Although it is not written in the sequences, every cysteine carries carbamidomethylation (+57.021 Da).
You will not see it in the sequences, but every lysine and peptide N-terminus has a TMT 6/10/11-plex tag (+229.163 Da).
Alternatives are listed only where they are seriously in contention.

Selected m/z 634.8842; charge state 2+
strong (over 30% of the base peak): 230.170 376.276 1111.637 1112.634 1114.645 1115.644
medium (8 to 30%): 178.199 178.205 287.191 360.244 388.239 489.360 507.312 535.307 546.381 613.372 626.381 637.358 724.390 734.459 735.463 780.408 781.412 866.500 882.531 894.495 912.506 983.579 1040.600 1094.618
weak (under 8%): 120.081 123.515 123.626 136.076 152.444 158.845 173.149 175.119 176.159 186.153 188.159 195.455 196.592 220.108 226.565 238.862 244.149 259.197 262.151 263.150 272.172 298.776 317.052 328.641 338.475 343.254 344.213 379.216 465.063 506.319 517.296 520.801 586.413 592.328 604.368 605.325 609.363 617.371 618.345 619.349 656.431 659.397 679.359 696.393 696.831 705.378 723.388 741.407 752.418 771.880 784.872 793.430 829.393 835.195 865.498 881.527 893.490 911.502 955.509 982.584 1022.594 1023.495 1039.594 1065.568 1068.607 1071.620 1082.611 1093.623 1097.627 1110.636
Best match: GTFTSGLK
Probability correct: 0.99
Modifications: only the fixed ones
Elemental formula: C52[13C]8H99N11[15N]2O16
Precursor error: -0.3 ppm
Intensity explained: 26%
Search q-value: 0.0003
Protein: Succinate--CoA ligase [ADP-forming] subunit beta, mitochondrial (Sucla2, Q9Z2I9)
Position in protein: 109-116
Taxon: Mus musculus
Observed mass: 1267.754 Da
Residues the ladder does not order: T4-S5
Peak annotations: whole tag at 230.170; y1 at 376.276; y3 at 546.381; b2 at 388.239; b1 at 287.191; b6 at 780.408; y2 at 489.360; a3 at 507.312; b3 at 535.307; y5 at 734.459; a2 at 360.244; b7 at 893.490; b5 at 723.388; immonium F at 120.081; a7 at 865.498; y6 at 881.527; a1 at 259.197; b4-18 at 618.345; a6 at 752.418; b3-18 at 517.296; y7 at 982.584; b5-18 at 705.378

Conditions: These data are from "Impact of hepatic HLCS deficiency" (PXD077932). Source organism: Mus musculus. Conditions of this sample: run type: fraction series; material: liver; genotype: Hlcs floxed; time: 24 h fasted; tmt mix: eGFP-injected control and iCre-injected Hlcs liver knockout; fraction: 10. Enzyme used for proteolysis: trypsin. The instrument in this experiment was Orbitrap Fusion Lumos; ions were fragmented by HCD.